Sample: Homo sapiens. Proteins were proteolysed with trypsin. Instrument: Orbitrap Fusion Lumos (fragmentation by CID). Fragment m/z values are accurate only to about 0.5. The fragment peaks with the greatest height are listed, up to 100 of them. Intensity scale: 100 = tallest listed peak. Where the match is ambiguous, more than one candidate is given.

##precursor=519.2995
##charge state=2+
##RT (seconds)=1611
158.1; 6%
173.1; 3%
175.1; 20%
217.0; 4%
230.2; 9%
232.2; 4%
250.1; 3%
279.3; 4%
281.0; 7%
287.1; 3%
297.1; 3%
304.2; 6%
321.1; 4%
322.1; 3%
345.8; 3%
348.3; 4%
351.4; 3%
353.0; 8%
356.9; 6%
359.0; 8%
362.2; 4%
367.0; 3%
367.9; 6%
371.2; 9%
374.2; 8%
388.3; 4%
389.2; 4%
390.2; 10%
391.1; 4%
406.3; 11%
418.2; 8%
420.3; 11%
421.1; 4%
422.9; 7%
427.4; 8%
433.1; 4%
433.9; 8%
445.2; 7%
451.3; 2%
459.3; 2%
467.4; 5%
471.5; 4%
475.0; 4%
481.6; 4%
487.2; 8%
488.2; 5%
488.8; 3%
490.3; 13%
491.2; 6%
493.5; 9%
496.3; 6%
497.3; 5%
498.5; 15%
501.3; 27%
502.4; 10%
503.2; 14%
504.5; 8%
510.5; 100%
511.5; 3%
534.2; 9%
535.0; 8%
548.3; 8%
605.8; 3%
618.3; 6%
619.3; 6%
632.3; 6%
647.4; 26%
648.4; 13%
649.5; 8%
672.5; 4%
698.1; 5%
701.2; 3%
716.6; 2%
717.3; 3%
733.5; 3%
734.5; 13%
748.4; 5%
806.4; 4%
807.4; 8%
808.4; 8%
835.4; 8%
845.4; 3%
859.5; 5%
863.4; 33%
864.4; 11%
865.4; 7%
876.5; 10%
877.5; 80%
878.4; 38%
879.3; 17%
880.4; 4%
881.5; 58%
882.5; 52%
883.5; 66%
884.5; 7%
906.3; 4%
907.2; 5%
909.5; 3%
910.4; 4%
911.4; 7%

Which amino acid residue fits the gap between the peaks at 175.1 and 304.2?
The gap is 129.1, which matches glutamate (E), residue mass 129.0.

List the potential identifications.
#1 [TMTpro]-TAAVSER | 98%

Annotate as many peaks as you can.
158.1 → y1-NH3
175.1 → y1
287.1 → y2-NH3
304.2 → y2
374.2 → y3-NH3
406.3 → b1
459.3 → b2-H2O
490.3 → y4
491.2 → y4 M+1
510.5 → precursor-H2O 2+
548.3 → b3
632.3 → y6
647.4 → b4
648.4 → b4 M+1
734.5 → b5
863.4 → b6
864.4 → b6 M+1

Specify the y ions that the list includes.
y1, y2, y4 and y6.

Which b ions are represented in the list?
b1, b3, b4, b5 and b6.

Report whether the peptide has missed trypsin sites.
Missed cleavages: none.

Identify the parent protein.
Pseudouridylate synthase RPUSD2 (RPUSD2, Q8IZ73), residues 286 to 292.